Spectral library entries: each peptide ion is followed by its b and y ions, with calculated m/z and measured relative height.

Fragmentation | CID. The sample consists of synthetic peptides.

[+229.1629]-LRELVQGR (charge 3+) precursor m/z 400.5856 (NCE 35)
175.119 24 y(1)
230.137 10 y(4)++
232.140 10 y(2)
250.181 20 b(2)++
286.679 1 y(5)++
314.703 17 b(3)++
343.254 60 b(1)
351.201 2 y(6)++
360.199 36 y(3)
371.245 13 b(4)++
420.779 13 b(5)++
429.251 5 y(7)++
459.267 25 y(4)
484.808 19 b(6)++
499.355 15 b(2)
513.319 100 b(7)++
572.352 12 y(5)
701.394 9 y(6)
840.550 2 b(5)

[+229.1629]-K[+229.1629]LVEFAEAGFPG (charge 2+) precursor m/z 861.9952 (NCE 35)
573.868 3 b(6)++
638.389 10 b(7)++
673.908 17 b(8)++
702.419 76 b(9)++
775.953 100 b(10)++
799.581 1 b(3)
824.479 3 b(11)++
928.623 1 b(4)
1075.692 1 b(5)
1146.729 2 b(6)
1275.771 2 b(7)
1346.808 1 b(8)
1403.830 2 b(9)
1550.898 6 b(10)

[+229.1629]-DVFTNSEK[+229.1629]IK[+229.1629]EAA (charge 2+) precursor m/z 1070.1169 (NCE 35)
345.197 24 b(1)
444.266 22 b(2)
559.371 6 y(6)++
591.334 27 b(3)
647.393 7 y(4)
667.408 1 y(8)++
692.382 1 b(4)
724.430 13 y(9)++
760.477 13 y(5)
774.953 7 y(10)++
806.425 18 b(5)
848.488 28 y(11)++
893.457 21 b(6)
898.022 82 y(12)++
925.553 51 b(10)++
990.074 82 b(11)++
1022.499 18 b(7)
1025.593 100 b(12)++
1117.734 6 y(6)
1246.777 19 y(7)
1333.809 10 y(8)
1379.757 10 b(8)
1447.852 15 y(9)
1492.841 19 b(9)
1548.900 7 y(10)
1695.968 6 y(11)
1795.037 4 y(12)

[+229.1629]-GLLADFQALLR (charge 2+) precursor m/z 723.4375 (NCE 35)
287.192 10 b(1)
288.203 3 y(2)
400.276 19 b(2)
401.287 4 y(3)
472.324 3 y(4)
513.360 21 b(3)
584.397 16 b(4)
600.383 4 y(5)
699.424 100 b(5)
747.451 95 y(6)
846.492 9 b(6)
862.478 13 y(7)
933.515 23 y(8)
974.551 11 b(7)
1045.588 19 b(8)
1046.599 24 y(9)
1158.672 14 b(9)
1159.683 13 y(10)
1271.756 11 b(10)

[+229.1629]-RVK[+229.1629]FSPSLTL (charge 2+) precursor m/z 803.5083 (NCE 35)
386.271 6 b(1)
530.318 26 y(5)
538.853 18 b(5)++
561.342 4 y(8)++
587.379 6 b(6)++
617.350 18 y(6)
630.895 62 b(7)++
687.437 100 b(8)++
737.961 86 b(9)++
764.419 2 y(7)
842.598 4 b(3)
989.666 6 b(4)
1076.698 14 b(5)
1121.677 6 y(8)
1220.745 8 y(9)
1260.783 4 b(7)
1373.867 6 b(8)

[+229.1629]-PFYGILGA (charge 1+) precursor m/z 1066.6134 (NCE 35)
474.291 12 b(2)
637.355 20 b(3)
694.376 37 b(4)
740.398 1 y(7)
807.460 90 b(5)
920.544 100 b(6)
977.566 75 b(7)

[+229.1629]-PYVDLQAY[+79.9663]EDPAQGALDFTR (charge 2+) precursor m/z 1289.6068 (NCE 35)
423.235 4 y(3)
490.286 3 b(2)
538.262 2 y(4)
589.355 5 b(3)
651.346 1 y(5)
660.315 1 y(12)++
704.382 22 b(4)
722.383 3 y(6)
779.405 5 y(7)
817.466 7 b(5)
907.463 4 y(8)
945.524 13 b(6)
978.500 3 y(9)
995.433 1 y(17)++
1016.561 8 b(7)
1044.967 3 y(18)++
1075.553 100 y(10)
1126.499 3 y(19)++
1190.580 12 y(11)
1259.591 20 b(8)
1319.623 2 y(12)
1388.634 5 b(9)
1503.661 61 b(10)
1562.652 2 y(13)
1600.713 2 b(11)
1633.689 5 y(14)
1671.750 2 b(12)
1799.809 3 b(13)
1856.831 3 b(14)
1874.832 9 y(16)
1927.868 1 b(15)
1989.859 3 y(17)

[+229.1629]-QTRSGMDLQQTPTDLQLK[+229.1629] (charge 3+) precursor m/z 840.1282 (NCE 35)
308.192 2 b(3)++
358.229 3 b(1)
376.276 26 y(1)
380.219 1 b(5)++
445.739 3 b(6)++
459.276 2 b(2)
473.792 2 y(6)++
489.360 23 y(2)
503.253 67 b(7)++
522.319 12 y(7)++
559.795 6 b(8)++
572.842 4 y(8)++
615.378 6 b(3)
617.418 21 y(3)
623.824 28 b(9)++
636.872 2 y(9)++
687.854 64 b(10)++
702.410 3 b(4)
730.502 67 y(4)
738.377 60 b(11)++
759.431 4 b(5)
786.904 10 b(12)++
845.529 7 y(5)
880.477 1 y(13)++
890.472 4 b(6)
894.941 100 b(14)++
908.987 2 y(14)++
946.577 7 y(6)
951.483 16 b(15)++
952.503 8 y(15)++
1005.498 17 b(7)
1015.512 23 b(16)++
1030.554 3 y(16)++
1043.630 79 y(7)
1072.054 14 b(17)++
1081.078 8 y(17)++
1118.583 7 b(8)
1144.677 21 y(8)
1246.641 10 b(9)
1272.736 3 y(9)
1374.700 5 b(10)
1475.747 8 b(11)
1513.879 12 y(11)

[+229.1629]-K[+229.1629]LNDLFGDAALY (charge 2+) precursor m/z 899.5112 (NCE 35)
587.428 2 b(1)
595.371 5 b(6)++
623.882 2 b(7)++
681.395 48 b(8)++
700.512 1 b(2)
716.914 36 b(9)++
752.432 100 b(10)++
808.974 49 b(11)++
814.555 1 b(3)
869.440 2 y(8)
929.582 7 b(4)
1042.666 3 b(5)
1189.734 4 b(6)
1361.783 1 b(8)
1432.820 1 b(9)
1503.857 2 b(10)

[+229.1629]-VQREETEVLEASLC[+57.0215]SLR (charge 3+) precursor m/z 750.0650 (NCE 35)
288.203 2 y(2)
307.203 3 b(3)++
329.239 4 b(1)
371.724 2 b(4)++
375.235 4 y(3)
403.713 1 y(7)++
436.245 15 b(5)++
457.297 5 b(2)
486.769 6 b(6)++
524.776 2 y(9)++
535.266 13 y(4)
551.291 71 b(7)++
574.311 1 y(10)++
600.825 58 b(8)++
613.398 2 b(3)
638.832 2 y(11)++
648.350 13 y(5)
657.367 50 b(9)++
689.356 7 y(12)++
721.888 100 b(10)++
735.382 49 y(6)
742.441 8 b(4)
757.407 19 b(11)++
800.923 22 b(12)++
806.419 46 y(7)
818.398 2 y(14)++
857.465 5 b(13)++
871.484 5 b(5)
896.449 4 y(15)++
935.461 48 y(8)
937.480 18 b(14)++
960.478 8 y(16)++
972.531 3 b(6)
980.996 7 b(15)++
1037.538 13 b(16)++
1048.546 35 y(9)
1101.574 8 b(7)
1147.614 12 y(10)
1200.642 8 b(8)
1276.657 2 y(11)
1313.726 3 b(9)
1377.704 4 y(12)
1442.769 1 b(10)
1506.747 1 y(13)
1635.789 1 y(14)

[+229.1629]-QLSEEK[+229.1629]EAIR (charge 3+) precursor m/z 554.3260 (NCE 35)
175.119 11 y(1)
358.229 11 b(1)
359.240 21 y(3)
423.274 23 y(5)++
471.313 8 b(2)
487.795 25 y(6)++
488.283 12 y(4)
558.345 4 b(3)
587.348 21 b(6)++
595.833 11 y(8)++
651.869 90 b(7)++
687.387 100 b(4)
743.930 74 b(9)++
816.430 9 b(5)

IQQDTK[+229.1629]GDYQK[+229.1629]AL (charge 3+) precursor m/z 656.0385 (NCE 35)
242.150 8 b(2)
344.731 1 y(4)++
370.208 4 b(3)
426.263 4 y(5)++
472.274 11 b(6)++
483.777 2 y(6)++
485.235 4 b(4)
500.785 2 b(7)++
512.287 2 y(7)++
558.298 21 b(8)++
560.397 21 y(3)
586.283 2 b(5)
639.830 18 b(9)++
688.456 17 y(4)
690.916 25 y(8)++
703.859 6 b(10)++
741.440 24 y(9)++
798.953 35 y(10)++
851.519 22 y(5)
862.983 100 y(11)++
882.488 2 b(11)++
966.546 4 y(6)
1023.567 19 y(7)
1115.589 2 b(8)

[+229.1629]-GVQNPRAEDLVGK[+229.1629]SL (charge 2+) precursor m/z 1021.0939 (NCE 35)
386.260 3 b(2)
514.319 10 b(3)
545.321 1 y(8)++
576.392 2 y(3)
598.815 8 b(9)++
628.362 16 b(4)
633.413 16 y(4)
707.417 6 y(11)++
732.482 11 y(5)
733.402 5 b(12)++
764.438 4 y(12)++
828.468 4 y(13)++
845.566 78 y(6)
878.002 4 y(14)++
881.515 8 b(6)
912.031 40 b(13)++
952.553 4 b(7)
955.547 24 b(14)++
960.593 16 y(7)
1081.595 15 b(8)
1089.635 2 y(8)
1160.672 9 y(9)
1196.622 100 b(9)
1309.706 5 b(10)
1408.775 9 b(11)
1413.826 9 y(11)
1465.796 5 b(12)
1527.869 2 y(12)
1655.928 2 y(13)